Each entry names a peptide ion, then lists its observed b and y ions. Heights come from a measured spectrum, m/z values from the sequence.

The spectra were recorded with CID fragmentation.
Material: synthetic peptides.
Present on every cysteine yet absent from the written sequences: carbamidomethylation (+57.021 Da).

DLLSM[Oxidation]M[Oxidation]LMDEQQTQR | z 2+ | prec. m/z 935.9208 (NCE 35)
```
303.178 = 297 = y2
342.202 = 61 = b3
404.225 = 1146 = y3
429.234 = 41 = b4
518.230 = 157 = y8++
532.284 = 1666 = y4
576.270 = 320 = b5
648.290 = 42 = y10++
660.342 = 2426 = y5
721.807 = 1206 = y11++
723.305 = 631 = b6
765.323 = 3665 = y12++
789.385 = 2122 = y6
821.865 = 3223 = y13++
836.389 = 2178 = b7
878.407 = 2030 = y14++
904.412 = 10000 = y7
967.430 = 2051 = b8
1035.452 = 3157 = y8
1082.457 = 1008 = b9
1148.536 = 1263 = y9
1211.499 = 1501 = b10
1295.572 = 1204 = y10
1339.558 = 1262 = b11
1442.607 = 725 = y11
1467.616 = 1248 = b12
1529.639 = 415 = y12
1568.664 = 496 = b13
1696.723 = 1770 = b14
```

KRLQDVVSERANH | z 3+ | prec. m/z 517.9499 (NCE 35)
```
156.077 = 573 = y1
171.082 = 164 = y3++
249.133 = 282 = y4++
263.677 = 76 = b4++
270.120 = 79 = y2
285.203 = 207 = b2
313.654 = 181 = y5++
321.190 = 1025 = b5++
341.157 = 97 = y3
357.170 = 1371 = y6++
370.724 = 1708 = b6++
398.287 = 648 = b3
406.704 = 1615 = y7++
420.259 = 1058 = b7++
456.238 = 3796 = y8++
463.775 = 183 = b8++
497.258 = 3184 = y4
526.346 = 501 = b4
528.296 = 113 = b9++
606.346 = 618 = b10++
626.300 = 627 = y5
634.323 = 441 = y11++
641.373 = 3882 = b5
698.886 = 10000 = b12++
712.374 = 799 = y12++
713.333 = 4128 = y6
740.441 = 1087 = b6
812.401 = 1101 = y7
839.510 = 294 = b7
911.469 = 134 = y8
926.542 = 24 = b8
1026.496 = 29 = y9
1055.584 = 170 = b9
1154.555 = 3 = y10
```

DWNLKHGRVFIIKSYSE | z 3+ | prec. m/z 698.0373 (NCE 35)
```
235.092 = 2544 = y2
302.114 = 1633 = b2
307.145 = 200 = y5++
329.171 = 321 = b5++
398.156 = 899 = y3
416.156 = 1738 = b3
420.229 = 55 = y7++
426.212 = 498 = b7++
485.188 = 946 = y4
504.262 = 2074 = b8++
529.241 = 2688 = b4
543.297 = 939 = y9++
553.796 = 1460 = b9++
613.283 = 5203 = y5
621.348 = 1651 = y10++
627.331 = 2504 = b10++
649.859 = 6489 = y11++
657.336 = 1604 = b5
683.873 = 5804 = b11++
718.388 = 9095 = y12++
726.367 = 4192 = y6
740.415 = 3680 = b12++
782.436 = 10000 = y13++
794.394 = 621 = b6
804.462 = 3101 = b13++
838.978 = 7415 = y14++
839.451 = 7415 = y7
847.978 = 2462 = b14++
851.416 = 493 = b7
895.999 = 3623 = y15++
929.510 = 2019 = b15++
973.026 = 3826 = b16++
986.519 = 6481 = y8
989.039 = 520 = y16++
1007.517 = 438 = b8
1085.588 = 4839 = y9
1106.585 = 134 = b9
1241.689 = 32 = y10
1253.654 = 136 = b10
1298.710 = 140 = y11
1366.738 = 151 = b11
1479.822 = 99 = b12
```

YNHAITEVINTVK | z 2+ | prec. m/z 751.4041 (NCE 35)
```
246.181 = 51 = y2
278.114 = 144 = b2
337.216 = 48 = y6++
347.229 = 280 = y3
415.172 = 1215 = b3
415.196 = 1215 = b7++
452.261 = 29 = y8++
461.272 = 746 = y4
486.210 = 1710 = b4
521.272 = 80 = b9++
544.322 = 30 = y10++
574.356 = 951 = y5
578.293 = 44 = b10++
599.294 = 2401 = b5
612.851 = 10000 = y11++
628.817 = 346 = b11++
669.872 = 789 = y12++
673.424 = 785 = y6
678.351 = 332 = b12++
700.341 = 694 = b6
802.467 = 984 = y7
829.384 = 588 = b7
903.515 = 5337 = y8
928.452 = 845 = b8
1016.599 = 4956 = y9
1041.536 = 942 = b9
1087.636 = 3896 = y10
1155.579 = 208 = b10
1224.695 = 676 = y11
1256.627 = 178 = b11
1338.738 = 236 = y12
1355.695 = 254 = b12
```

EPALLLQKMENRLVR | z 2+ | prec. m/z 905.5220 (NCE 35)
```
274.187 = 26 = y2
298.140 = 29 = b3
387.271 = 164 = y3
411.224 = 70 = b4
459.253 = 1 = y7++
523.300 = 40 = y8++
524.308 = 125 = b5
543.373 = 55 = y4
577.318 = 4 = b10++
587.330 = 43 = y9++
634.339 = 11 = b11++
637.392 = 111 = b6
643.872 = 140 = y10++
657.415 = 708 = y5
700.414 = 99 = y11++
712.390 = 17 = b12++
756.956 = 243 = y12++
765.451 = 94 = b7
786.458 = 98 = y6
792.474 = 535 = y13++
818.466 = 242 = b14++
841.001 = 10000 = y14++
893.545 = 11 = b8
917.499 = 130 = y7
1024.586 = 186 = b9
1045.594 = 183 = y8
1153.629 = 383 = b10
1173.652 = 141 = y9
1267.672 = 32 = b11
1286.736 = 137 = y10
1399.820 = 59 = y11
1423.773 = 127 = b12
1512.904 = 21 = y12
1536.857 = 66 = b13
1583.941 = 11 = y13
1635.925 = 629 = b14
```

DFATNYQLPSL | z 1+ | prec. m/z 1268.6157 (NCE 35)
```
429.271 = 79 = y4
435.187 = 29 = b4
549.230 = 49 = b5
557.329 = 175 = y5
712.294 = 429 = b6
720.393 = 158 = y6
834.436 = 111 = y7
840.352 = 841 = b7
935.483 = 2651 = y8
953.436 = 10000 = b8
1006.520 = 148 = y9
1050.489 = 146 = b9
1137.521 = 504 = b10
1153.589 = 85 = y10
```

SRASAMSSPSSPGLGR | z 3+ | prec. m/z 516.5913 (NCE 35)
```
158.092 = 45 = b3++
173.116 = 69 = y3++
175.119 = 138 = y1
232.140 = 347 = y2
237.127 = 13 = b5++
244.140 = 126 = b2
250.153 = 665 = y5++
293.669 = 229 = y6++
302.647 = 208 = b6++
315.178 = 111 = b3
337.185 = 173 = y7++
345.224 = 168 = y3
346.163 = 339 = b7++
385.711 = 10000 = y8++
389.679 = 2981 = b8++
402.210 = 607 = b4
402.246 = 607 = y4
429.227 = 2123 = y9++
438.206 = 789 = b9++
472.743 = 1059 = y10++
473.247 = 747 = b5
481.722 = 695 = b10++
499.299 = 5327 = y5
525.238 = 906 = b11++
538.264 = 150 = y11++
573.764 = 332 = b12++
573.782 = 332 = y12++
586.331 = 891 = y6
602.275 = 169 = b13++
604.287 = 765 = b6
617.298 = 139 = y13++
652.817 = 249 = y14++
658.817 = 894 = b14++
673.363 = 946 = y7
687.328 = 140 = b15++
691.319 = 897 = b7
770.416 = 3792 = y8
778.351 = 5176 = b8
857.448 = 217 = y9
875.404 = 97 = b9
944.480 = 108 = y10
962.436 = 110 = b10
1049.468 = 156 = b11
```

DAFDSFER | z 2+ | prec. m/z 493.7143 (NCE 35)
```
175.119 = 457 = y1
187.071 = 2805 = b2
304.162 = 756 = y2
334.140 = 2795 = b3
400.682 = 5146 = y6++
436.201 = 298 = y7++
449.167 = 1710 = b4
451.230 = 1456 = y3
536.199 = 820 = b5
538.262 = 3232 = y4
653.289 = 9126 = y5
683.267 = 285 = b6
800.357 = 10000 = y6
812.310 = 550 = b7
```

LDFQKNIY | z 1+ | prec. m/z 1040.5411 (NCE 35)
```
295.165 = 9 = y2
376.187 = 152 = b3
409.208 = 18 = y3
504.245 = 821 = b4
537.303 = 599 = y4
632.340 = 992 = b5
665.362 = 240 = y5
746.383 = 2076 = b6
812.430 = 1531 = y6
859.467 = 10000 = b7
927.457 = 43 = y7
```

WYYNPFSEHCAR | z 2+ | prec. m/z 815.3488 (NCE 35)
```
246.156 = 173 = y2
350.150 = 1215 = b2
380.164 = 44 = y6++
406.187 = 719 = y3
453.698 = 149 = y7++
502.224 = 1459 = y8++
513.213 = 892 = b3
543.246 = 1719 = y4
559.246 = 1164 = y9++
627.256 = 820 = b4
640.777 = 3093 = y10++
672.288 = 972 = y5
722.309 = 1348 = y11++
724.309 = 135 = b5
728.293 = 1207 = b11++
759.320 = 1860 = y6
871.377 = 232 = b6
906.389 = 868 = y7
958.409 = 172 = b7
1003.441 = 10000 = y8
1087.452 = 269 = b8
1117.484 = 3081 = y9
1224.511 = 587 = b9
1280.548 = 2100 = y10
1384.542 = 149 = b10
1443.611 = 109 = y11
1455.579 = 376 = b11
```